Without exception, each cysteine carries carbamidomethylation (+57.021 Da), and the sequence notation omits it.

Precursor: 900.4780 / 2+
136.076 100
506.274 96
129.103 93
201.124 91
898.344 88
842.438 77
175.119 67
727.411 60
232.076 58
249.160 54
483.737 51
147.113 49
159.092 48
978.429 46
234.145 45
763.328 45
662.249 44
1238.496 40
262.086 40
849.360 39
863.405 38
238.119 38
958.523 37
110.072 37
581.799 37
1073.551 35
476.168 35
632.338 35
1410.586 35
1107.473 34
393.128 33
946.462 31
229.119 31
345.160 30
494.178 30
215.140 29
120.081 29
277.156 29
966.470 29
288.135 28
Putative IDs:
1. AREELKN[Deamidated]GVDALADAVK 50%
Measured neutral mass: 1798.941 Da
Matched peaks:
129.10  y1-H2O
147.11  y1
727.41  b6
842.44  b7
958.52  y10
1073.55  y11

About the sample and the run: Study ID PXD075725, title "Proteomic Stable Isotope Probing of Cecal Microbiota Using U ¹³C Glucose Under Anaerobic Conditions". Recorded for this sample: organism: mouse cecal microbiota; treatment: 100% U-13C glucose labelling; medium: deoxygenated M9 medium with 0.3 g/L sodium thioglycolate; setting: anaerobic incubation. The proteins were cleaved with trypsin. Acquisition: HCD on Orbitrap Fusion Lumos.